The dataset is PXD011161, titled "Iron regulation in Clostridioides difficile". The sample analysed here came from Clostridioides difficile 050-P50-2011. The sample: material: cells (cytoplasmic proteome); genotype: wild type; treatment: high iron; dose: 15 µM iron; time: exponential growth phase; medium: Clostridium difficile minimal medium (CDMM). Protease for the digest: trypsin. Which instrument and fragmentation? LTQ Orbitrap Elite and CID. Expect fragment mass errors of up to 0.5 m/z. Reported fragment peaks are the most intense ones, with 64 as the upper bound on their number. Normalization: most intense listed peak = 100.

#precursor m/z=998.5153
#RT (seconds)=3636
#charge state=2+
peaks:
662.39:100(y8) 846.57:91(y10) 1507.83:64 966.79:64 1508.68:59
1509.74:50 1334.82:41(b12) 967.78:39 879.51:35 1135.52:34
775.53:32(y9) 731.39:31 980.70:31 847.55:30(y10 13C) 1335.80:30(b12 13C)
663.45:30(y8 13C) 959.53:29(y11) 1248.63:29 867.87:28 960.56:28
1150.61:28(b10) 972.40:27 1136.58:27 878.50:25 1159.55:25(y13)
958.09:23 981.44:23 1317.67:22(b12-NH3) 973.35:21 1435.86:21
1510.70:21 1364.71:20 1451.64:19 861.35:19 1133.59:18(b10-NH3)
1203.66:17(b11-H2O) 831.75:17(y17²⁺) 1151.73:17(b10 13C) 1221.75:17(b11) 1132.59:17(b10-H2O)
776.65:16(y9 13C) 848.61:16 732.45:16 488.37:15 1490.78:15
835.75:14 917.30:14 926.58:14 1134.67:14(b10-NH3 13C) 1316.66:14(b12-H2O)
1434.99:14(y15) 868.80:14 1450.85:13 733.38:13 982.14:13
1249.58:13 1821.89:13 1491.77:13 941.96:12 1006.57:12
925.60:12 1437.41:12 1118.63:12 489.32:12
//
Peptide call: GNYQVM(ox)QSLIAIGSGGVTGK (prob. 90%)
Cleavages seen: 7 of 19 | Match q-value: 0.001